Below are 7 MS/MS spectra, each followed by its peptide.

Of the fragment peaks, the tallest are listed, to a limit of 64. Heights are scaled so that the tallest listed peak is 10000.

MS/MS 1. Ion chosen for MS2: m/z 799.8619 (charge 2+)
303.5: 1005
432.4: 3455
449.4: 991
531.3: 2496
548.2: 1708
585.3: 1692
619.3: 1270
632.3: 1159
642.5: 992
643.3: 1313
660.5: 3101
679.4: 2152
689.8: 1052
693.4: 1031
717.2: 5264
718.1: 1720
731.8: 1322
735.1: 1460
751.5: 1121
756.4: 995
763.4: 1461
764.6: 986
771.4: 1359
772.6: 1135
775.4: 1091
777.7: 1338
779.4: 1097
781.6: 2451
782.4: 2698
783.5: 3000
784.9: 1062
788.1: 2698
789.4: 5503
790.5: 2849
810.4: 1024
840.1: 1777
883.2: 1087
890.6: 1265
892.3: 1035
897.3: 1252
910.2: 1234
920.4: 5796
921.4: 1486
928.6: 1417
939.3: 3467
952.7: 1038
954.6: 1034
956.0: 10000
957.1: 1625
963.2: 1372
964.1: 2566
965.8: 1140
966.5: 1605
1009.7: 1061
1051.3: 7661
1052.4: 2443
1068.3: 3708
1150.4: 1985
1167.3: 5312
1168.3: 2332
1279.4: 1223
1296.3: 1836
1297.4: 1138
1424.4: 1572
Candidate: GYVEVMMEEVEQR, probability 99%
Molecular formula: C67H107N17O24S2 | Monoisotopic mass: 1597.7116 Da | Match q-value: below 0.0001 | Order not fixed by the main ion series: G1-Y2
Fragment annotation:
303.5: 1005 ?
432.4: 3455 y3
449.4: 991 ?
531.3: 2496 y4
548.2: 1708 b5
585.3: 1692 ?
619.3: 1270 ?
632.3: 1159 ?
642.5: 992 ?
643.3: 1313 y5-NH3
660.5: 3101 y5
679.4: 2152 b6
689.8: 1052 y11^2
693.4: 1031 ?
717.2: 5264 ?
718.1: 1720 ?
731.8: 1322 ?
735.1: 1460 ?
751.5: 1121 ?
756.4: 995 ?
763.4: 1461 ?
764.6: 986 ?
771.4: 1359 y12^2 or y6-H2O
772.6: 1135 ?
775.4: 1091 ?
777.7: 1338 ?
779.4: 1097 ?
781.6: 2451 ?
782.4: 2698 ?
783.5: 3000 ?
784.9: 1062 ?
788.1: 2698 ?
789.4: 5503 y6
790.5: 2849 y6 13C
810.4: 1024 b7
840.1: 1777 ?
883.2: 1087 ?
890.6: 1265 ?
892.3: 1035 ?
897.3: 1252 ?
910.2: 1234 ?
920.4: 5796 y7
921.4: 1486 y7 13C
928.6: 1417 ?
939.3: 3467 b8
952.7: 1038 ?
954.6: 1034 ?
956.0: 10000 ?
957.1: 1625 ?
963.2: 1372 ?
964.1: 2566 ?
965.8: 1140 ?
966.5: 1605 ?
1009.7: 1061 ?
1051.3: 7661 y8
1052.4: 2443 y8 13C
1068.3: 3708 b9
1150.4: 1985 y9
1167.3: 5312 b10
1168.3: 2332 b10 13C
1279.4: 1223 y10
1296.3: 1836 b11
1297.4: 1138 b11 13C
1424.4: 1572 b12

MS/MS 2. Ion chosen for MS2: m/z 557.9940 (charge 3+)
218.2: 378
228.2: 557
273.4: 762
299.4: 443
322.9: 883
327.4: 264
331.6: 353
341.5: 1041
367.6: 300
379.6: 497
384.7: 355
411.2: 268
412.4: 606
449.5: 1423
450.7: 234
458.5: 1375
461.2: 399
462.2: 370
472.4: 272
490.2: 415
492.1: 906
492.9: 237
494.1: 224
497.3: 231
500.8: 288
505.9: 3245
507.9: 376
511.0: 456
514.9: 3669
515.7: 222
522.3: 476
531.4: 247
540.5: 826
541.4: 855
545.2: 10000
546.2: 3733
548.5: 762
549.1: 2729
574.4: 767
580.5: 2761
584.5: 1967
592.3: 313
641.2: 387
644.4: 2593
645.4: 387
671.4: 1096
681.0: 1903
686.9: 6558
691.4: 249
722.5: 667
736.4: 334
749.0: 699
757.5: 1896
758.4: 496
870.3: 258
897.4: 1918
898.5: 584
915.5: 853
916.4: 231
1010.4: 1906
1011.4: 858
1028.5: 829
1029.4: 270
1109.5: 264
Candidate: EVLHLPPEIVPSTLK, probability 90%
Molecular formula: C78H130N18O22 | Monoisotopic mass: 1670.9607 Da | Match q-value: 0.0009 | Order not fixed by the main ion series: E1-V2, L3-L5, P7-E8, P11-K15
Fragment annotation:
218.2: 378 ?
228.2: 557 ?
273.4: 762 ?
299.4: 443 ?
322.9: 883 y6^2
327.4: 264 ?
331.6: 353 ?
341.5: 1041 ?
367.6: 300 ?
379.6: 497 ?
384.7: 355 ?
411.2: 268 ?
412.4: 606 ?
449.5: 1423 b8-H2O^2
450.7: 234 ?
458.5: 1375 b8^2
461.2: 399 b4-H2O
462.2: 370 ?
472.4: 272 ?
490.2: 415 ?
492.1: 906 y9^2
492.9: 237 ?
494.1: 224 ?
497.3: 231 ?
500.8: 288 ?
505.9: 3245 b9-H2O^2
507.9: 376 ?
511.0: 456 ?
514.9: 3669 b9^2
515.7: 222 ?
522.3: 476 ?
531.4: 247 ?
540.5: 826 ?
541.4: 855 ?
545.2: 10000 y5
546.2: 3733 y5 13C
548.5: 762 ?
549.1: 2729 ?
574.4: 767 b5-H2O
580.5: 2761 ?
584.5: 1967 ?
592.3: 313 b5
641.2: 387 ?
644.4: 2593 y6
645.4: 387 y6 13C
671.4: 1096 b6-H2O
681.0: 1903 ?
686.9: 6558 ?
691.4: 249 ?
722.5: 667 y13^2
736.4: 334 ?
749.0: 699 ?
757.5: 1896 y7
758.4: 496 y7 13C
870.3: 258 ?
897.4: 1918 b8-H2O
898.5: 584 b8-H2O 13C
915.5: 853 b8
916.4: 231 b8 13C
1010.4: 1906 ?
1011.4: 858 ?
1028.5: 829 b9
1029.4: 270 b9 13C
1109.5: 264 ?

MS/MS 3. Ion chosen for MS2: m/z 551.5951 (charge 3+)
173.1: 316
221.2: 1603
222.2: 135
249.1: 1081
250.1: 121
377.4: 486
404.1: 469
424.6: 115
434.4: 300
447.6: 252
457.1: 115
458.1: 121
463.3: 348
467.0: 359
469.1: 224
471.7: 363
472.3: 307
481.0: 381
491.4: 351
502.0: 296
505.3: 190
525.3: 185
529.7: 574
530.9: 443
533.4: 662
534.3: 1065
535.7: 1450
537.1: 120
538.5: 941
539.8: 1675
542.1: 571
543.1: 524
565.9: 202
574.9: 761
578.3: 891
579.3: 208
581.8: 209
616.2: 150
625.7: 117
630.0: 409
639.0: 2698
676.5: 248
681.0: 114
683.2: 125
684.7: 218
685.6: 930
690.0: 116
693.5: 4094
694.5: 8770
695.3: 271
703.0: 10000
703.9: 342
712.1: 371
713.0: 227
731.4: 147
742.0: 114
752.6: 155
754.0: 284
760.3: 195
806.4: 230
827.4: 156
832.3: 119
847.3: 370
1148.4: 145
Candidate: C(+45.99)VQKPGTSLDSSEQK, probability 90%
Molecular formula: C66H113N19O26S2 | Monoisotopic mass: 1651.7546 Da | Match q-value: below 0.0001 | Order not fixed by the main ion series: C1-V2, P5-T7, S12-Q14
Fragment annotation:
173.1: 316 ?
221.2: 1603 a2
222.2: 135 ?
249.1: 1081 b2
250.1: 121 ?
377.4: 486 ?
404.1: 469 ?
424.6: 115 ?
434.4: 300 ?
447.6: 252 y8^2
457.1: 115 ?
458.1: 121 ?
463.3: 348 ?
467.0: 359 ?
469.1: 224 y13^3
471.7: 363 ?
472.3: 307 ?
481.0: 381 b9^2
491.4: 351 y4
502.0: 296 ?
505.3: 190 ?
525.3: 185 ?
529.7: 574 ?
530.9: 443 ?
533.4: 662 ?
534.3: 1065 ?
535.7: 1450 ?
537.1: 120 ?
538.5: 941 b10^2
539.8: 1675 ?
542.1: 571 ?
543.1: 524 ?
565.9: 202 ?
574.9: 761 y11^2
578.3: 891 y5
579.3: 208 y5 13C
581.8: 209 b11^2
616.2: 150 ?
625.7: 117 ?
630.0: 409 ?
639.0: 2698 y12^2
676.5: 248 ?
681.0: 114 ?
683.2: 125 ?
684.7: 218 ?
685.6: 930 ?
690.0: 116 ?
693.5: 4094 y6
694.5: 8770 ?
695.3: 271 ?
703.0: 10000 y13^2
703.9: 342 ?
712.1: 371 ?
713.0: 227 ?
731.4: 147 ?
742.0: 114 ?
752.6: 155 ?
754.0: 284 b14^2
760.3: 195 b7
806.4: 230 y7
827.4: 156 ?
832.3: 119 ?
847.3: 370 b8
1148.4: 145 ?

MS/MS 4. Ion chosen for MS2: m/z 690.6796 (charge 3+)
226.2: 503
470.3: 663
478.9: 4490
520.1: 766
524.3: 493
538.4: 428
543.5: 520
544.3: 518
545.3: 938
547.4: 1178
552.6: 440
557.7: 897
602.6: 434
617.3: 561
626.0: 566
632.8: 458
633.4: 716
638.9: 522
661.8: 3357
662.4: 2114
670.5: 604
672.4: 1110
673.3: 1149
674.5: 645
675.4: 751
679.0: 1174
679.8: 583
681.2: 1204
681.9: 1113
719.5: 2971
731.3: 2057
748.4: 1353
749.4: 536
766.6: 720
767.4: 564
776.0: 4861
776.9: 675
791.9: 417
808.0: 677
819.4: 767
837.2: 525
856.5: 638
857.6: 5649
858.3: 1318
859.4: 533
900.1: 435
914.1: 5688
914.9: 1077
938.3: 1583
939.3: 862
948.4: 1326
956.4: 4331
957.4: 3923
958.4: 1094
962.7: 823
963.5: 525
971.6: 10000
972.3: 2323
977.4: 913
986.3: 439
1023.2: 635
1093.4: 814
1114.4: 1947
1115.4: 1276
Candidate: KDIYLDTQHPQGEAGLER, probability 99%
Molecular formula: C89H140N26O31 | Monoisotopic mass: 2069.0178 Da | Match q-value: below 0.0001 | Order not fixed by the main ion series: T7-Q8, P10-Q11, G12-E13, A14-E17
Fragment annotation:
226.2: 503 ?
470.3: 663 ?
478.9: 4490 y9^2
520.1: 766 b4
524.3: 493 ?
538.4: 428 ?
543.5: 520 ?
544.3: 518 ?
545.3: 938 y5
547.4: 1178 y10^2
552.6: 440 ?
557.7: 897 b9^2
602.6: 434 ?
617.3: 561 ?
626.0: 566 ?
632.8: 458 ?
633.4: 716 b5
638.9: 522 ?
661.8: 3357 y12^2
662.4: 2114 ?
670.5: 604 b11^2
672.4: 1110 ?
673.3: 1149 ?
674.5: 645 ?
675.4: 751 ?
679.0: 1174 ?
679.8: 583 ?
681.2: 1204 ?
681.9: 1113 ?
719.5: 2971 y13^2
731.3: 2057 y7
748.4: 1353 b6
749.4: 536 b6 13C
766.6: 720 ?
767.4: 564 ?
776.0: 4861 y14^2
776.9: 675 ?
791.9: 417 ?
808.0: 677 ?
819.4: 767 ?
837.2: 525 ?
856.5: 638 ?
857.6: 5649 y15^2
858.3: 1318 ?
859.4: 533 ?
900.1: 435 ?
914.1: 5688 y16^2
914.9: 1077 ?
938.3: 1583 ?
939.3: 862 ?
948.4: 1326 b17^2
956.4: 4331 y9
957.4: 3923 ?
958.4: 1094 ?
962.7: 823 ?
963.5: 525 ?
971.6: 10000 y17^2
972.3: 2323 ?
977.4: 913 b8
986.3: 439 ?
1023.2: 635 ?
1093.4: 814 y10
1114.4: 1947 b9
1115.4: 1276 b9 13C

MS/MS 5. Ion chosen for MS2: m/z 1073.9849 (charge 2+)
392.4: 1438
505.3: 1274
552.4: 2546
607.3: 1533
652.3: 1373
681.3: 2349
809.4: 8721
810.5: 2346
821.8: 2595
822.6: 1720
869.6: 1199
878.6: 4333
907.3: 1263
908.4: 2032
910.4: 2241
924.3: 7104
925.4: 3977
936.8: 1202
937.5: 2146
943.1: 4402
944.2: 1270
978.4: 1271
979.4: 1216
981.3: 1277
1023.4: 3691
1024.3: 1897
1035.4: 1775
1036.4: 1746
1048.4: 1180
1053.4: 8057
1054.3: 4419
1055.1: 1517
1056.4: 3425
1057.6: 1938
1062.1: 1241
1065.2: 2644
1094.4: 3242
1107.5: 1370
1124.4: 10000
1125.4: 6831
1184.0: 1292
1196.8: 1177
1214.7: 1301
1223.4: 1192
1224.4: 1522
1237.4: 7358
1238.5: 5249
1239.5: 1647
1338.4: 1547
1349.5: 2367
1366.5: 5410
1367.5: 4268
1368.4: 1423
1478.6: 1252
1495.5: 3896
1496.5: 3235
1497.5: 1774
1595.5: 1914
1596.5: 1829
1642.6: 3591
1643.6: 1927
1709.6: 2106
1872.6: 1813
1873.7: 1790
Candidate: C(+45.99)LELFEELAEDKENYQK, probability 99%
Molecular formula: C93H143N21O33S2 | Monoisotopic mass: 2145.9599 Da | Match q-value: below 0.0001 | Order not fixed by the main ion series: C1-L2, Q16-K17
Fragment annotation:
392.4: 1438 ?
505.3: 1274 b4
552.4: 2546 y4
607.3: 1533 ?
652.3: 1373 b5
681.3: 2349 y5
809.4: 8721 y6
810.5: 2346 y6 13C
821.8: 2595 y13^2
822.6: 1720 ?
869.6: 1199 ?
878.6: 4333 y14^2
907.3: 1263 y7-NH3
908.4: 2032 ?
910.4: 2241 b7
924.3: 7104 y7
925.4: 3977 y7 13C
936.8: 1202 ?
937.5: 2146 ?
943.1: 4402 y15^2
944.2: 1270 ?
978.4: 1271 ?
979.4: 1216 ?
981.3: 1277 ?
1023.4: 3691 b8
1024.3: 1897 b8 13C
1035.4: 1775 y8-H2O
1036.4: 1746 ?
1048.4: 1180 ?
1053.4: 8057 y8
1054.3: 4419 y8 13C
1055.1: 1517 ?
1056.4: 3425 ?
1057.6: 1938 ?
1062.1: 1241 ?
1065.2: 2644 prec-H2O^2
1094.4: 3242 b9
1107.5: 1370 y9-NH3
1124.4: 10000 y9
1125.4: 6831 y9 13C
1184.0: 1292 ?
1196.8: 1177 ?
1214.7: 1301 ?
1223.4: 1192 b10
1224.4: 1522 ?
1237.4: 7358 y10
1238.5: 5249 y10 13C
1239.5: 1647 ?
1338.4: 1547 b11
1349.5: 2367 y11-NH3
1366.5: 5410 y11
1367.5: 4268 y11 13C
1368.4: 1423 ?
1478.6: 1252 y12-NH3
1495.5: 3896 y12
1496.5: 3235 y12 13C
1497.5: 1774 ?
1595.5: 1914 b13
1596.5: 1829 b13 13C
1642.6: 3591 y13
1643.6: 1927 y13 13C
1709.6: 2106 b14
1872.6: 1813 b15
1873.7: 1790 b15 13C

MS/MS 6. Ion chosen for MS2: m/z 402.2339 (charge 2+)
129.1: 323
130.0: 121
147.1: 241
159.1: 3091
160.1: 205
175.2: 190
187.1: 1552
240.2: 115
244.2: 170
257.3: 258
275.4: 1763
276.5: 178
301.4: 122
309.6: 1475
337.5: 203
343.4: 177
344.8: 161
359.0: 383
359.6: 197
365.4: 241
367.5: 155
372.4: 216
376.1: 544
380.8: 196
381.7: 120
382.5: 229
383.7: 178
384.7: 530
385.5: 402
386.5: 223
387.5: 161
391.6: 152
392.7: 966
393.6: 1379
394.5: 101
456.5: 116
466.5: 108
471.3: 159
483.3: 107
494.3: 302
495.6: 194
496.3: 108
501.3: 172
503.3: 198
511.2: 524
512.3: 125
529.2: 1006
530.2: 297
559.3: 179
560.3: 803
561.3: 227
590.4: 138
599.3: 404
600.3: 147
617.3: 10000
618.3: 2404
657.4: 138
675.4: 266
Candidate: SVGGVEKK, probability 99%
Molecular formula: C34H62N10O12 | Monoisotopic mass: 802.4549 Da | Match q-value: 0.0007 | Order not fixed by the main ion series: S1-V2, G4-E6
Fragment annotation:
129.1: 323 y1-H2O
130.0: 121 ?
147.1: 241 y1
159.1: 3091 a2
160.1: 205 ?
175.2: 190 ?
187.1: 1552 b2
240.2: 115 ?
244.2: 170 ?
257.3: 258 ?
275.4: 1763 ?
276.5: 178 ?
301.4: 122 ?
309.6: 1475 y6^2
337.5: 203 ?
343.4: 177 ?
344.8: 161 ?
359.0: 383 ?
359.6: 197 ?
365.4: 241 ?
367.5: 155 ?
372.4: 216 ?
376.1: 544 ?
380.8: 196 ?
381.7: 120 ?
382.5: 229 ?
383.7: 178 ?
384.7: 530 ?
385.5: 402 ?
386.5: 223 ?
387.5: 161 ?
391.6: 152 ?
392.7: 966 ?
393.6: 1379 ?
394.5: 101 ?
456.5: 116 ?
466.5: 108 ?
471.3: 159 ?
483.3: 107 ?
494.3: 302 ?
495.6: 194 ?
496.3: 108 ?
501.3: 172 ?
503.3: 198 ?
511.2: 524 b6-H2O
512.3: 125 b6-H2O 13C
529.2: 1006 b6
530.2: 297 b6 13C
559.3: 179 ?
560.3: 803 y5
561.3: 227 y5 13C
590.4: 138 ?
599.3: 404 y6-H2O
600.3: 147 ?
617.3: 10000 y6
618.3: 2404 y6 13C
657.4: 138 ?
675.4: 266 ?

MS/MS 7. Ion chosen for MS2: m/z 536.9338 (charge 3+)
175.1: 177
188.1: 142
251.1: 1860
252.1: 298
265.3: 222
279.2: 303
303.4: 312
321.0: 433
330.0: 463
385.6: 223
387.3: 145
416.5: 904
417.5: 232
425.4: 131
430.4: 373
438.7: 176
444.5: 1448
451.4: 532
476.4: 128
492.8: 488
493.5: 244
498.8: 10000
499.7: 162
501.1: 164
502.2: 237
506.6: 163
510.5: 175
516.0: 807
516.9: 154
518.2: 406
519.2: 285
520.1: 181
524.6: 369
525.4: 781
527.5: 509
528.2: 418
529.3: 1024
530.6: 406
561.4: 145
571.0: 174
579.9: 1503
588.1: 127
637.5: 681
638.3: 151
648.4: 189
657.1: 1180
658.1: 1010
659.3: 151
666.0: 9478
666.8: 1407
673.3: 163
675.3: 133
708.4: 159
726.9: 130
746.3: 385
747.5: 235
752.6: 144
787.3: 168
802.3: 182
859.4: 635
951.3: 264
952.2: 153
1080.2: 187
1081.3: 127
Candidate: DYGDKENEELIKR, probability 99%
Molecular formula: C68H109N19O26 | Monoisotopic mass: 1607.7791 Da | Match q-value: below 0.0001 | Order not fixed by the main ion series: E6-E8, K12-R13
Fragment annotation:
175.1: 177 ?
188.1: 142 ?
251.1: 1860 a2
252.1: 298 ?
265.3: 222 y4^2
279.2: 303 b2
303.4: 312 y2
321.0: 433 ?
330.0: 463 y5^2
385.6: 223 ?
387.3: 145 ?
416.5: 904 y3
417.5: 232 y3 13C
425.4: 131 ?
430.4: 373 ?
438.7: 176 ?
444.5: 1448 y11^3
451.4: 532 ?
476.4: 128 ?
492.8: 488 ?
493.5: 244 ?
498.8: 10000 y12^3
499.7: 162 ?
501.1: 164 ?
502.2: 237 ?
506.6: 163 ?
510.5: 175 ?
516.0: 807 y8^2
516.9: 154 ?
518.2: 406 ?
519.2: 285 ?
520.1: 181 ?
524.6: 369 ?
525.4: 781 ?
527.5: 509 ?
528.2: 418 ?
529.3: 1024 y4
530.6: 406 ?
561.4: 145 ?
571.0: 174 ?
579.9: 1503 y9^2
588.1: 127 ?
637.5: 681 y10^2
638.3: 151 ?
648.4: 189 ?
657.1: 1180 y11-H2O^2
658.1: 1010 ?
659.3: 151 ?
666.0: 9478 y11^2
666.8: 1407 ?
673.3: 163 ?
675.3: 133 ?
708.4: 159 ?
726.9: 130 ?
746.3: 385 ?
747.5: 235 ?
752.6: 144 ?
787.3: 168 ?
802.3: 182 ?
859.4: 635 ?
951.3: 264 b8
952.2: 153 b8 13C
1080.2: 187 ?
1081.3: 127 ?

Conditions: The material is from Bemisia tabaci. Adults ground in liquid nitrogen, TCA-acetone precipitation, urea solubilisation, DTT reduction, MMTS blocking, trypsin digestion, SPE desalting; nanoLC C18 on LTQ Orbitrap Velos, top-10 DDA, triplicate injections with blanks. Recorded for this sample: material: whole adult insects; medium: cotton seedlings. The protease used was trypsin. Which instrument? LTQ Orbitrap Velos. Fragment masses are of low resolution, good to about 0.5 m/z.